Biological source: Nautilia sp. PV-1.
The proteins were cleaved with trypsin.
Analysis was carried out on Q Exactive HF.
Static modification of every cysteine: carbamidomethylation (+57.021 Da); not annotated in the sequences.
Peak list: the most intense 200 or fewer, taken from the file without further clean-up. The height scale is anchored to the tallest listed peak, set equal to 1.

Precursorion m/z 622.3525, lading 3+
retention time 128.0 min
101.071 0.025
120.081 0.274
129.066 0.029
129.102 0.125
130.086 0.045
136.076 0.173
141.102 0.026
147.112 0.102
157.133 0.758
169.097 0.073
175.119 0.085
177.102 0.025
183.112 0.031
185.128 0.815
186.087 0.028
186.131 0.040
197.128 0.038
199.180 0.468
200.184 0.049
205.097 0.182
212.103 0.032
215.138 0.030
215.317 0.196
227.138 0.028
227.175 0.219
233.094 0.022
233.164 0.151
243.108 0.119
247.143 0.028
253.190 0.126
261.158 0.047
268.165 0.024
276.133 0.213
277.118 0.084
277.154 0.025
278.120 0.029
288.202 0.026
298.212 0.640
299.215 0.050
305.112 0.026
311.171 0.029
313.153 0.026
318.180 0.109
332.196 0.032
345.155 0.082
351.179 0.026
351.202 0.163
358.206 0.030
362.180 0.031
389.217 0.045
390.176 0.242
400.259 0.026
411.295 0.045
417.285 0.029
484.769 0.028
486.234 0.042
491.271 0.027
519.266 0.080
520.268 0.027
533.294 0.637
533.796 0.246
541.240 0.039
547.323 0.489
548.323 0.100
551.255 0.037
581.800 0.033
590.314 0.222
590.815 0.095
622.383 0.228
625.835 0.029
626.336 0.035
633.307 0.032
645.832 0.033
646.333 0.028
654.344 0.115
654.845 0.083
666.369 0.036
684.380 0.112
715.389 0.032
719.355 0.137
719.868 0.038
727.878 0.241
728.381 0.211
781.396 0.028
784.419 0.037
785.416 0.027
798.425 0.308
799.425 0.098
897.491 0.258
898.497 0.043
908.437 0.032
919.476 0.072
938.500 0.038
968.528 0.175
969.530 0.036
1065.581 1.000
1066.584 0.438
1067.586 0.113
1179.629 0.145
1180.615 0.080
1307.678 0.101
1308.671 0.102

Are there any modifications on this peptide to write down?
None.

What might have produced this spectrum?
AIIIFGANPAVNHPVGFK
Assignment confidence: high

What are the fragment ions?
int(GA-CO) 101.07 | imm(F) 120.08 | int(GA) 129.07 | y1-H2O 129.10 | y1-NH3 130.09 | int(PA-CO) 141.10 | y1 147.11 | a2 157.13 | int(PA) 169.10 | int(FG-CO) 177.10 | b2 185.13 | int(AN) 186.09 | b2 M+1 186.13 | int(PV) 197.13 | int(II-CO) 199.18 | int(II-CO) M+1 200.18 | int(FG) 205.10 | int(NP) 212.10 | int(II) 227.18 | int(IF-CO) 233.16 | int(GAN) 243.11 | int(IF) 261.16 | int(PAV) 268.17 | int(FGA) 276.13 | y2-NH3 277.15 | b3 298.21 | b3 M+1 299.22 | int(IFG) 318.18 | int(VNH) 351.18 | y3 351.20 | int(IFGA) 389.22 | int(FGAN) 390.18 | b4 411.30 | y9++ 484.77 | int(PAVNH) 519.27 | int(PAVNH) M+1 520.27 | y10++ 533.29 | y10++ M+1 533.80 | y5 547.32 | y5 M+1 548.32 | y11-NH3++ 581.80 | y11++ 590.31 | y11++ M+1 590.82 | y12++ 625.84 | y12++ M+1 626.34 | y13-NH3++ 645.83 | y13-NH3++ M+1 646.33 | y13++ 654.34 | y13++ M+1 654.85 | y6 684.38 | y14++ 727.88 | y14++ M+1 728.38 | y7-NH3 781.40 | y15++ 784.42 | y7 798.43 | y7 M+1 799.43 | y8 897.49 | y8 M+1 898.50 | y9 968.53 | y9 M+1 969.53 | y10 1065.58 | y10 M+1 1066.58 | y10 M+2 1067.59 | y11 1179.63 | y13 1307.68 | y13 M+1 1308.67

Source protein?
Formate dehydrogenase subunit A (NAMH_1307, B9L5R2, Nautilia profundicola), residues 13 to 30.

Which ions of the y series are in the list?
y1, y3, y5, y6, y7, y8, y9, y10, y11, y12, y13, y14 and y15.